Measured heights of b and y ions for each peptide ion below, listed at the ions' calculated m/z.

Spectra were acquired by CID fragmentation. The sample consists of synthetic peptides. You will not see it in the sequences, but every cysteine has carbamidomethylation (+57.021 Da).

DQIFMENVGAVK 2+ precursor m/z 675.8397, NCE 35
  244.093	32 (b(2))
  246.181	7 (y(2))
  294.179	1 (y(6)^2)
  317.218	8 (y(3))
  357.177	24 (b(3))
  374.240	16 (y(4))
  424.221	2 (y(8)^2)
  473.308	9 (y(5))
  504.245	19 (b(4))
  554.297	14 (y(10)^2)
  587.351	15 (y(6))
  618.326	6 (y(11)^2)
  635.286	16 (b(5))
  716.394	23 (y(7))
  764.328	10 (b(6))
  847.434	47 (y(8))
  878.371	6 (b(7))
  977.440	15 (b(8))
  994.503	100 (y(9))
  1034.461	9 (b(9))
  1105.498	18 (b(10))
  1107.587	33 (y(10))
  1204.567	19 (b(11))

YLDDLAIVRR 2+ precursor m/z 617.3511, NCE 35
  175.119	2 (y(1))
  277.155	4 (b(2))
  307.708	3 (y(5)^2)
  331.220	1 (y(2))
  364.250	100 (y(6)^2)
  392.182	3 (b(3))
  421.764	57 (y(7)^2)
  430.288	5 (y(3))
  479.277	8 (y(8)^2)
  507.209	7 (b(4))
  530.295	1 (b(9)^2)
  535.819	5 (y(9)^2)
  543.373	6 (y(4))
  620.293	1 (b(5))
  691.330	2 (b(6))
  727.494	8 (y(6))
  804.414	1 (b(7))
  842.521	2 (y(7))
  903.482	1 (b(8))
  957.548	2 (y(8))
  1059.583	16 (b(9))
  1070.632	1 (y(9))

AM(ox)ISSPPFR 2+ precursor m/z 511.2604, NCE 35
  175.119	3 (y(1))
  219.080	56 (b(2))
  258.650	1 (y(4)^2)
  302.166	1 (y(5)^2)
  322.187	1 (y(2))
  332.164	39 (b(3))
  402.224	5 (y(7)^2)
  419.196	27 (b(4))
  419.240	27 (y(3))
  475.742	9 (y(8)^2)
  506.228	1 (b(5))
  516.293	22 (y(4))
  603.281	49 (b(6))
  603.325	49 (y(5))
  690.357	98 (y(6))
  700.333	1 (b(7))
  803.441	100 (y(7))
  847.402	3 (b(8))
  950.476	1 (y(8))

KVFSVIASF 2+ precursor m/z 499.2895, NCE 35
  166.086	49 (y(1))
  228.171	2 (b(2))
  253.118	70 (y(2))
  324.155	44 (y(3))
  373.234	6 (b(7)^2)
  375.239	15 (b(3))
  416.750	36 (b(8)^2)
  437.239	82 (y(4))
  462.271	10 (b(4))
  536.308	5 (y(5))
  561.340	100 (b(5))
  623.340	19 (y(6))
  674.424	76 (b(6))
  745.461	86 (b(7))
  770.408	9 (y(7))
  832.493	80 (b(8))
  869.477	1 (y(8))

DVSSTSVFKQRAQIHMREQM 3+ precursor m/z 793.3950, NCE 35
  278.117	1 (y(2))
  282.134	1 (y(4)^2)
  302.135	3 (b(3))
  389.167	1 (b(4))
  407.159	1 (y(3))
  416.184	4 (y(6)^2)
  476.243	1 (b(9)^2)
  490.214	2 (b(5))
  540.272	1 (b(10)^2)
  563.261	5 (y(4))
  572.273	2 (y(9)^2)
  577.246	2 (b(6))
  650.324	17 (y(10)^2)
  653.841	6 (b(12)^2)
  676.315	8 (b(7))
  694.301	13 (y(5))
  714.353	35 (y(11)^2)
  774.412	5 (b(14)^2)
  823.383	2 (b(8))
  831.360	14 (y(6))
  842.942	4 (b(15)^2)
  851.935	100 (y(13)^2)
  944.985	100 (y(15)^2)
  951.478	1 (b(9))
  986.513	8 (b(17)^2)
  1039.025	60 (y(17)^2)
  1051.034	4 (b(18)^2)
  1072.503	4 (y(8))
  1079.537	2 (b(10))
  1143.540	5 (y(9))
  1235.638	1 (b(11))
  1299.641	1 (y(10))
  1306.675	1 (b(12))
  1427.699	1 (y(11))
  1434.734	1 (b(13))
  1547.818	1 (b(14))

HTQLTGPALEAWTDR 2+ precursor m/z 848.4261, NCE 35
  239.114	4 (b(2))
  290.146	2 (y(2))
  367.172	5 (b(3))
  368.193	2 (b(7)^2)
  391.194	8 (y(3))
  445.722	1 (y(7)^2)
  460.253	2 (b(9)^2)
  480.257	20 (b(4))
  481.241	6 (y(8)^2)
  558.278	2 (y(10)^2)
  560.293	1 (b(11)^2)
  577.273	15 (y(4))
  581.304	16 (b(5))
  638.326	18 (b(6))
  648.310	29 (y(5))
  653.333	2 (b(12)^2)
  665.344	4 (y(12)^2)
  703.857	2 (b(13)^2)
  729.373	3 (y(13)^2)
  735.378	5 (b(7))
  761.370	3 (b(14)^2)
  777.353	21 (y(6))
  779.897	15 (y(14)^2)
  806.416	10 (b(8))
  890.437	13 (y(7))
  919.500	13 (b(9))
  961.474	3 (y(8))
  1048.542	19 (b(10))
  1058.526	62 (y(9))
  1115.548	100 (y(10))
  1119.579	10 (b(11))
  1216.596	82 (y(11))
  1305.659	7 (b(12))
  1329.680	40 (y(12))
  1406.706	2 (b(13))
  1457.738	44 (y(13))
  1521.733	15 (b(14))
  1558.786	8 (y(14))

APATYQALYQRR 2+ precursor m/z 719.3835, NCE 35
  240.134	8 (b(3))
  331.220	3 (y(2))
  341.182	15 (b(4))
  403.735	1 (y(6)^2)
  459.279	16 (y(3))
  467.764	9 (y(7)^2)
  504.245	14 (b(5))
  549.296	22 (y(8)^2)
  599.820	49 (y(9)^2)
  622.342	21 (y(4))
  632.304	41 (b(6))
  632.328	41 (b(11)^2)
  635.339	64 (y(10)^2)
  683.865	38 (y(11)^2)
  703.341	20 (b(7))
  735.426	9 (y(5))
  806.463	21 (y(6))
  816.425	14 (b(8))
  934.522	16 (y(7))
  979.488	9 (b(9))
  1097.585	7 (y(8))
  1107.547	7 (b(10))
  1198.633	8 (y(9))
  1263.648	100 (b(11))
  1269.670	3 (y(10))
  1366.723	1 (y(11))

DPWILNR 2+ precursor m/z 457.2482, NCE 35
  175.119	2 (y(1))
  213.087	9 (b(2))
  258.169	1 (y(4)^2)
  289.162	15 (y(2))
  351.208	60 (y(5)^2)
  399.166	45 (b(3))
  399.735	26 (y(6)^2)
  402.246	100 (y(3))
  512.250	36 (b(4))
  515.330	51 (y(4))
  625.334	12 (b(5))
  701.409	39 (y(5))
  739.377	2 (b(6))
  798.462	1 (y(6))